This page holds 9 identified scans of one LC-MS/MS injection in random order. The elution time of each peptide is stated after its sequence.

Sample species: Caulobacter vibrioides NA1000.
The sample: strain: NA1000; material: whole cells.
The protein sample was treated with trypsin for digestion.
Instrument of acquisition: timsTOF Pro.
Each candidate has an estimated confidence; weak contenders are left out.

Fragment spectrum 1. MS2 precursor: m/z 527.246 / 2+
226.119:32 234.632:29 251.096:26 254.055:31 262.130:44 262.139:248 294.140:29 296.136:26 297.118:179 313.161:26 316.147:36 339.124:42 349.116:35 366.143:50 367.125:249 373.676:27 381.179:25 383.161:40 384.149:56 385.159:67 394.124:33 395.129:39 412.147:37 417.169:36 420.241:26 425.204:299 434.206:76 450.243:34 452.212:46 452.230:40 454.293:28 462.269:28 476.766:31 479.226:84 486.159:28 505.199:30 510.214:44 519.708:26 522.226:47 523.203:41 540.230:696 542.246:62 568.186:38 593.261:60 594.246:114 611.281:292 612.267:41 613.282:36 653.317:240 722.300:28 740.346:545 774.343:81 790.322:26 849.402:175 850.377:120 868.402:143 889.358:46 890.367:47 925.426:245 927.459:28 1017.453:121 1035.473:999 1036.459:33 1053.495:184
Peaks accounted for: y2 = 262.139 | b3-H2O = 296.136 | b3-NH3 = 297.118 | b4-NH3 = 384.149 | int DYD = 394.124 | y3 = 425.204 | y4-H2O = 522.226 | y4-NH3 = 523.203 | y4 = 540.230 | b6-H2O = 611.281 | b6-NH3 = 612.267 | y5 = 653.317 | y6 = 740.346 | b7-H2O = 774.343 | y7 = 868.402 | b8-H2O = 889.358 | b8-H2O iso1 = 890.367 | y8 = 925.426
Best match: QGQSLDYDK 99%
Elution time: 16.8 minutes

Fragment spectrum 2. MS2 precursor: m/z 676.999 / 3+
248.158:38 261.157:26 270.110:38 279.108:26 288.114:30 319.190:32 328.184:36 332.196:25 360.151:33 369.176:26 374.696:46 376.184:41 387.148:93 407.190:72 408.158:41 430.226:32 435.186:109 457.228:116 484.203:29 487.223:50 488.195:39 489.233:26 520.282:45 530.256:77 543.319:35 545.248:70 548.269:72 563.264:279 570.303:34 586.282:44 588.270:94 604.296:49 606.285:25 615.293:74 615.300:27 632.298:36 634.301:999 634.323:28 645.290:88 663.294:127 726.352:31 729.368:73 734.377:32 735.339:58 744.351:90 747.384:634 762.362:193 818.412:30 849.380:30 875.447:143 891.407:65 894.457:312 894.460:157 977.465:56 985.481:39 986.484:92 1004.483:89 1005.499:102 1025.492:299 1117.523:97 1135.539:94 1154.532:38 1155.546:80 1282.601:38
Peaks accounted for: y2 = 248.158 | int FI = 261.157 | b3-H2O = 270.110 | b3 = 288.114 | int IDV = 328.184 | int FLA = 332.196 | int FID = 376.184 | int ADEA = 387.148 | a4 = 407.190 | int EMF = 408.158 | y4-H2O = 430.226 | b4 = 435.186 | int DVLE = 457.228 | b5-H2O = 530.256 | y5-H2O = 545.248 | b5 = 548.269 | y5 = 563.264 | y6 = 634.301 | b6-H2O = 645.290 | b6 = 663.294 | y7-H2O = 729.368 | b7-H2O = 744.351 | y7 = 747.384 | b7 = 762.362 | b8 = 875.447 | y8 = 894.457 | y17-H2O++ = 977.465 | y17++ = 986.484 | b9 = 1004.483 | y9 = 1025.492 | b10-H2O = 1117.523 | b10 = 1135.539 | y10 = 1154.532 | b11 = 1282.601
Best match: GTEFIDVLEMFLADEATK 99%
Elution time: 45.9 minutes

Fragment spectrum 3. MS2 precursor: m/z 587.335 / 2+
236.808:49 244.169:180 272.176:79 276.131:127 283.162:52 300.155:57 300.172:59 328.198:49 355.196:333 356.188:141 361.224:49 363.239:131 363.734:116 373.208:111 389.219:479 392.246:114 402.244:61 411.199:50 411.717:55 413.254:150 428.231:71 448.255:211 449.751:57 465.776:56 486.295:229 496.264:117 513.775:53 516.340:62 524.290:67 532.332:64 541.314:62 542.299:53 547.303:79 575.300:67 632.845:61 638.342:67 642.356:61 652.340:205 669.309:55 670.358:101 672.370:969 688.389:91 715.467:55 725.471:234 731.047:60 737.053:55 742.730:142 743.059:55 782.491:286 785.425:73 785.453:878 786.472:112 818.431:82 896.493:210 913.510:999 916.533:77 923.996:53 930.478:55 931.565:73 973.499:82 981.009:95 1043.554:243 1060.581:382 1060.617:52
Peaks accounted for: y2 = 244.169 | int IW-CO = 272.176 | int IW = 300.172 | y3-H2O = 355.196 | y3-NH3 = 356.188 | a3 = 361.224 | y3 = 373.208 | b3 = 389.219 | int IWI = 413.254 | int QIW = 428.231 | y7-H2O++ = 448.255 | y4 = 486.295 | int QIWI = 541.314 | int IWIE = 542.299 | int FQIW = 575.300 | b5-H2O = 670.358 | y5 = 672.370 | b5 = 688.389 | y6 = 785.453 | y7-NH3 = 896.493 | y7 = 913.510 | y8-NH3 = 1043.554 | y8 = 1060.581
Best match: IFQIWIEPK 99%
Elution time: 42.0 minutes

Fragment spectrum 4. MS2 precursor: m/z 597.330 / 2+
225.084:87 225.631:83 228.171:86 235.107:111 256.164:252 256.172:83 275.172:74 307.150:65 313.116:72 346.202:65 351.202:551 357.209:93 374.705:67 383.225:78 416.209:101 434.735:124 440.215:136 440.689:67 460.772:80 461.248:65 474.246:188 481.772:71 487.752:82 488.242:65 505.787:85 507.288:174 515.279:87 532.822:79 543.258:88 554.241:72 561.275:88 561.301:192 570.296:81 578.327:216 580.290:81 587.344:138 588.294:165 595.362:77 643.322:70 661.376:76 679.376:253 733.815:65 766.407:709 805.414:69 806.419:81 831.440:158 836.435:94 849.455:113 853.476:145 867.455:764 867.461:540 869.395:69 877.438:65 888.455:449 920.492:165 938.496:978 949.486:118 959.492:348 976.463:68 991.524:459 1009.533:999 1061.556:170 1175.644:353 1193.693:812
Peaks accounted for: a3 = 228.171 | b3 = 256.164 | y3 = 351.202 | y8-H2O++ = 374.705 | y5 = 507.288 | b6 = 515.279 | y6-NH3 = 561.301 | y6 = 578.327 | y7 = 679.376 | y8 = 766.407 | y9-H2O = 849.455 | y9 = 867.455 | y10-H2O = 920.492 | y10 = 938.496 | y11-H2O = 991.524 | y11 = 1009.533
Best match: LAAATSTAGVFGK 99%
Elution time: 29.5 minutes

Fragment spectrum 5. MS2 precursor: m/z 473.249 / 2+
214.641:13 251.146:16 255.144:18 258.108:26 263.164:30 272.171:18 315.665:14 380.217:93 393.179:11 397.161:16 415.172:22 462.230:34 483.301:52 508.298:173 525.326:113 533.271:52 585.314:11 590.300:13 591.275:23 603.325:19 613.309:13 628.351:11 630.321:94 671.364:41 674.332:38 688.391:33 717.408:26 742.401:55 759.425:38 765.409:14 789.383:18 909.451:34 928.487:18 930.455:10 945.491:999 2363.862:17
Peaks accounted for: y2-NH3 = 255.144 | b3 = 258.108 | y4++ = 263.164 | y2 = 272.171 | y6++ = 380.217 | y4-NH3 = 508.298 | y4 = 525.326 | y5-NH3 = 671.364 | b6 = 674.332 | y5 = 688.391 | y6-NH3 = 742.401 | y6 = 759.425 | precursor = 945.491
Best match: GEAYPRPR 99%
Elution time: 14.2 minutes

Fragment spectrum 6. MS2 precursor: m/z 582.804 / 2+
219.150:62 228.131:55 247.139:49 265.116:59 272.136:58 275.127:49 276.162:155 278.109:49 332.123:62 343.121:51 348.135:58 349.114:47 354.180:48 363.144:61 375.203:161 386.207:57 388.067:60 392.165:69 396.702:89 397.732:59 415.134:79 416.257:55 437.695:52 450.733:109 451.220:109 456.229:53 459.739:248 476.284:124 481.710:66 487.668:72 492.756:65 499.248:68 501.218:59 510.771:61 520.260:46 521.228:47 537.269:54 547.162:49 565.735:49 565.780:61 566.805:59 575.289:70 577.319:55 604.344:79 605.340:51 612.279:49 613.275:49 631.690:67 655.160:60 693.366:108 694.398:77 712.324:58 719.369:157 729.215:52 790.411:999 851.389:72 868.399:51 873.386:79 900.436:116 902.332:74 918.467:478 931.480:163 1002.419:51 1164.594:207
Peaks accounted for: a2 = 219.150 | b3 = 375.203 | y8-H2O++ = 450.733 | y8-NH3++ = 451.220 | y8++ = 459.739 | y4 = 476.284 | y5 = 604.344 | y6 = 719.369 | y7 = 790.411 | y8 = 918.467
Best match: FVQADQSITR 99%
Elution time: 22.6 minutes

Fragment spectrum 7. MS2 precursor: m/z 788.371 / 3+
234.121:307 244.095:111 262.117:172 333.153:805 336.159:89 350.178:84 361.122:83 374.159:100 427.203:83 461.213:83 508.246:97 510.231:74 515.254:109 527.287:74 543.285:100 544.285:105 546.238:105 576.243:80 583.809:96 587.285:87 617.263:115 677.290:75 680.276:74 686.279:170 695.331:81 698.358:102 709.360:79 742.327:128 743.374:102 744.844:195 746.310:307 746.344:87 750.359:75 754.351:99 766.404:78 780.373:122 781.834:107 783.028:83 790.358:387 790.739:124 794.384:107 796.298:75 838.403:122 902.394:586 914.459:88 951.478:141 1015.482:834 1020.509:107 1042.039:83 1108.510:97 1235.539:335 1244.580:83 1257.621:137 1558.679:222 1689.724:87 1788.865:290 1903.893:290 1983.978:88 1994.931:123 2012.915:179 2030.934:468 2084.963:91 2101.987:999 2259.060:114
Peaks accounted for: a2 = 234.121 | b2 = 262.117 | b3 = 333.153 | b4 = 461.213 | y9++ = 508.246 | y4 = 546.238 | b5 = 576.243 | y5 = 617.263 | b6 = 677.290 | y13++ = 744.844 | y6 = 746.310 | y20+++ = 750.359 | y14++ = 794.384 | y8-CH4SO = 838.403 | y8 = 902.394 | y9 = 1015.482 | b11 = 1235.539 | y11 = 1257.621 | y18-H2O = 2012.915 | y18 = 2030.934 | y19-NH3 = 2084.963 | y19 = 2101.987
Best match: NFAQDTVVC(+57.02)AEILGVEADM(+15.99)HK 99%
Elution time: 40.1 minutes

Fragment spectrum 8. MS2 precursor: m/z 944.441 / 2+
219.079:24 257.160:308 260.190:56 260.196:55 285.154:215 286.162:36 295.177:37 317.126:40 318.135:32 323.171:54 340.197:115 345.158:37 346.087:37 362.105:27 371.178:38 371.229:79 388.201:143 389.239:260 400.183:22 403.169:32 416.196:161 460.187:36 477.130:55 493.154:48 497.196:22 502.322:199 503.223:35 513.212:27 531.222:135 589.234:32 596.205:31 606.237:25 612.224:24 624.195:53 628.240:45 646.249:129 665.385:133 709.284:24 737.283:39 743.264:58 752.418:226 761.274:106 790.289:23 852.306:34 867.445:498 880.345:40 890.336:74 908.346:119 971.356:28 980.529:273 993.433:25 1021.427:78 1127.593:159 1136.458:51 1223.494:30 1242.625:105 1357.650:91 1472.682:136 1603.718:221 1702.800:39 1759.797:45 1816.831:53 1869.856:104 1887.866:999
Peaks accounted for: a4 = 257.160 | y2 = 260.196 | b4 = 285.154 | int GGVM = 345.158 | int DDD = 346.087 | y3-H2O = 371.229 | a5 = 388.201 | y3 = 389.239 | b5 = 416.196 | int MDDD = 477.130 | int DDDF = 493.154 | y4 = 502.322 | b6-H2O = 513.212 | b6 = 531.222 | b7-H2O = 628.240 | b7 = 646.249 | y5 = 665.385 | b8-H2O = 743.264 | y6 = 752.418 | b8 = 761.274 | y7 = 867.445 | a9 = 880.345 | b9-H2O = 890.336 | b9 = 908.346 | y8 = 980.529 | a10 = 993.433 | b10 = 1021.427 | y9 = 1127.593 | b11 = 1136.458 | b12 = 1223.494 | y10 = 1242.625 | y11 = 1357.650 | y12 = 1472.682 | y13 = 1603.718 | y14 = 1702.800 | y15 = 1759.797 | y16 = 1816.831 | precursor = 1887.866
Best match: AGGVMDDDFIDSYIELK 99%
Elution time: 44.6 minutes

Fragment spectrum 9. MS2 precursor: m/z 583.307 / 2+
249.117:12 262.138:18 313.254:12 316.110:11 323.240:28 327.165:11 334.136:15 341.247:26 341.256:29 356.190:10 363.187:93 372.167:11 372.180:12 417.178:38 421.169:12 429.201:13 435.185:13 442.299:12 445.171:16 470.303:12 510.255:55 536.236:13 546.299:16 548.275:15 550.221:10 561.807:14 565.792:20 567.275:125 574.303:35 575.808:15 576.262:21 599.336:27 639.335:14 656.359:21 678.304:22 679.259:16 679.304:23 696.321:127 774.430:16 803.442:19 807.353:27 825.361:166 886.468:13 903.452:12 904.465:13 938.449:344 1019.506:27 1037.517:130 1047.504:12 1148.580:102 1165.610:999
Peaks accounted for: y2 = 262.138 | a3 = 313.254 | b3-H2O = 323.240 | b3 = 341.256 | y3 = 363.187 | int GFTD = 421.169 | int EGFT = 435.185 | a4 = 442.299 | b4 = 470.303 | y4 = 510.255 | y5 = 567.275 | precursor-H2O++ = 574.303 | b5 = 599.336 | b6-NH3 = 639.335 | b6 = 656.359 | y6-H2O = 678.304 | y6-NH3 = 679.304 | y6 = 696.321 | b7 = 803.442 | y7-H2O = 807.353 | y7 = 825.361 | b8-H2O = 886.468 | b8 = 904.465 | y8 = 938.449 | b9 = 1019.506 | y9 = 1037.517 | precursor = 1165.610
Best match: KVIEEGFTDK 99%
Elution time: 20.8 minutes